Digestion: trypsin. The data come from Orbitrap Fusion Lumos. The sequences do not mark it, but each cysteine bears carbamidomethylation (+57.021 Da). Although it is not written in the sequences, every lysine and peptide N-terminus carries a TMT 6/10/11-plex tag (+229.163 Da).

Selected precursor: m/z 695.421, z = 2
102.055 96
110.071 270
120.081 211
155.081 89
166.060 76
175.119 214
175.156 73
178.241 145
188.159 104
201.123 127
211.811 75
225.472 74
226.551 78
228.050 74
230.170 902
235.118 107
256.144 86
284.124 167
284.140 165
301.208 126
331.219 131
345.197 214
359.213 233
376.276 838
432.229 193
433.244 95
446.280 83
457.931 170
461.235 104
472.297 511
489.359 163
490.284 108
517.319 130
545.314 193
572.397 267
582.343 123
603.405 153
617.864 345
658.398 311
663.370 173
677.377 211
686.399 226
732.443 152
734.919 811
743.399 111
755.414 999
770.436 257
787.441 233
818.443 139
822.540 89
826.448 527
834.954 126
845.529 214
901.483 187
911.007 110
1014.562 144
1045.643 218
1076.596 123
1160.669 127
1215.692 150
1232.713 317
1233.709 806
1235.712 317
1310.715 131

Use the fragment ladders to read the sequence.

The 2+ precursor ion, m/z 695.421, has neutral mass 1388.827 Da.

y series (read from the C-terminus; start 19.018, water plus a proton):
y1 376.276: +357.258 = K(+229.16)
y2 489.359: +113.083 = L/I
y3 603.405: +114.046 = N
y4 732.443: +129.038 = E
y5 845.529: +113.086 = L/I
y7 1045.643: +200.114 = a mass that would fit L/I + S, or T + V
From the last y ion up to MH+: 344.19 = D with the terminal +229.16

b series, read from the N-terminus, beginning at a proton (1.007):
b1 345.197: +344.190 = D with the terminal +229.16
b2 432.229: +87.032 = S
b3 545.314: +113.085 = L/I
b4 658.398: +113.084 = L/I
b5 787.441: +129.043 = E
b6 901.483: +114.042 = N
b7 1014.562: +113.079 = L/I
Subtract the last b ion from the whole peptide (MH+, less water): 357.26 = K(+229.16)

Peptide: DSLIENLK | calculated mass: 1388.828 Da. The ladders do not distinguish L from I.

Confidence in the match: very strong
Assignments: [(102.055, "imm E"), (230.170, "cleaved tag"), (345.197, "b1"), (376.276, "y1"), (432.229, "b2"), (489.359, "y2"), (517.319, "a3"), (545.314, "b3"), (603.405, "y3"), (658.398, "b4"), (732.443, "y4"), (787.441, "b5"), (845.529, "y5"), (901.483, "b6"), (1014.562, "b7"), (1045.643, "y7")]